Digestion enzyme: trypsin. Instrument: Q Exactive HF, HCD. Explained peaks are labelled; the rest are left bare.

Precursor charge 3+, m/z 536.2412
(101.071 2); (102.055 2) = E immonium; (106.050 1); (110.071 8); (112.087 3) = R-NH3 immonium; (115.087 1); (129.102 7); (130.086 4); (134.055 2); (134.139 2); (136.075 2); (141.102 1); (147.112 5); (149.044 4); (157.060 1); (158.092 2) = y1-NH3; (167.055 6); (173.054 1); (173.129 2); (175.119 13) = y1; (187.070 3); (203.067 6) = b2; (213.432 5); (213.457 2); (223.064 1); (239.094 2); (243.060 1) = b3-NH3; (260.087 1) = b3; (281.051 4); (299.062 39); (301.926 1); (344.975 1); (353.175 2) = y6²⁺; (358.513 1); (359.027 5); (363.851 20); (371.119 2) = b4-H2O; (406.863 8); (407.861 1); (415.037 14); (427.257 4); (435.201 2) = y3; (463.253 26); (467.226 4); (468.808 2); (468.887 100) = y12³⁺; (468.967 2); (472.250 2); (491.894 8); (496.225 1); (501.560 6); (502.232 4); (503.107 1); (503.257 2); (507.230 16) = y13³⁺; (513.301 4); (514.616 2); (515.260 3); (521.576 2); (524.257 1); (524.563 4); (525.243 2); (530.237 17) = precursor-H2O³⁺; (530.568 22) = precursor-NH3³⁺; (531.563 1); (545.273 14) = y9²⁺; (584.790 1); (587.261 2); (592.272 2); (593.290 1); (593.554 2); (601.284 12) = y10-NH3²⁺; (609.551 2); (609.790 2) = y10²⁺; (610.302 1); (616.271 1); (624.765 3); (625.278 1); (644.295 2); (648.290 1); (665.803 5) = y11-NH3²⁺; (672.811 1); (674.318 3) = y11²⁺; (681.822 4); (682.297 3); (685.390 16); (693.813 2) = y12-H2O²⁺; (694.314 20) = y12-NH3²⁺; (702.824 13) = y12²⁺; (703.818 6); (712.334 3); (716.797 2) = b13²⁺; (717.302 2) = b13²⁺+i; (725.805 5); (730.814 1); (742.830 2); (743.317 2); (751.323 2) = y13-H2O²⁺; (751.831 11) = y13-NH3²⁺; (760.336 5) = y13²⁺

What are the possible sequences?
SN[Deamidated]GEEPRMGGRMER 99%